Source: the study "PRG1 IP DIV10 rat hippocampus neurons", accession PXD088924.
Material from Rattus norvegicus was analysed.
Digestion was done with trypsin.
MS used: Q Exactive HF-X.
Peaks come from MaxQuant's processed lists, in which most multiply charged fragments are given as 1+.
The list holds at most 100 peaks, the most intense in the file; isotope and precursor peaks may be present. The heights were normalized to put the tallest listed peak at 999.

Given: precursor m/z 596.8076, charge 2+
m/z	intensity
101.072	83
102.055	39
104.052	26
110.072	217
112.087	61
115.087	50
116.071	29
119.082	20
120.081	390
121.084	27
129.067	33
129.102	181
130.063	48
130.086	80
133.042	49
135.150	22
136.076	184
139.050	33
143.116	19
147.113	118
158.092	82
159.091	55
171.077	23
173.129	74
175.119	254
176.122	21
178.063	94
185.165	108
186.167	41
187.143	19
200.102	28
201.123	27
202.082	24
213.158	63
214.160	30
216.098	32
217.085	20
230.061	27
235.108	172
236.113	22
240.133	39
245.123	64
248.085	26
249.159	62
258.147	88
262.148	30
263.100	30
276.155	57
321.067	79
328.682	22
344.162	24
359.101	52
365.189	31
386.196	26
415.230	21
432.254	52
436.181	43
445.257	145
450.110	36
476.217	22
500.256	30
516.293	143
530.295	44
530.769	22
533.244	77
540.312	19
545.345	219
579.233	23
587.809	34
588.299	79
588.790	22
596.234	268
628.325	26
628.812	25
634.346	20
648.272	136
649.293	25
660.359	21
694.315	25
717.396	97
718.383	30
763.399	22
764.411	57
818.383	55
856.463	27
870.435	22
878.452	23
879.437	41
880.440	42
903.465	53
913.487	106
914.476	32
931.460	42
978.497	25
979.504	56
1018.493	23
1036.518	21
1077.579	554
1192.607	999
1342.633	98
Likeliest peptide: DFGRGDIGLSR
Assignment confidence: 99%
Modifications: none | Elemental formula: C50H81N17O17 | Error: +0.8 ppm | Bonds covered: 9 of 10 | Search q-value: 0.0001 | Observed mass: 1191.601 Da
Ion assignments: 112.09: imm R-NH3 | 120.08: imm F | 121.08: imm F M+1 | 158.09: y1-NH3 | 175.12: y1 | 176.12: y1 M+1 | 235.11: a2 | 236.11: a2 M+1 | 245.12: y2-NH3 | 262.15: y2 | 263.10: b2 | 415.23: y4-NH3 | 432.25: y4 | 476.22: b4 | 530.30: y10-H2O^2 | 530.77: y10-NH3^2 | 533.24: b5 | 545.35: y5 | 587.81: prec-H2O^2 | 588.30: prec-NH3^2 | 648.27: b6 | 660.36: y6 | 717.40: y7 | 818.38: b8 | 856.46: y8-NH3 | 903.47: a9 | 913.49: y9-NH3 | 931.46: b9 | 1018.49: b10 | 1077.58: y10 | 1192.61: prec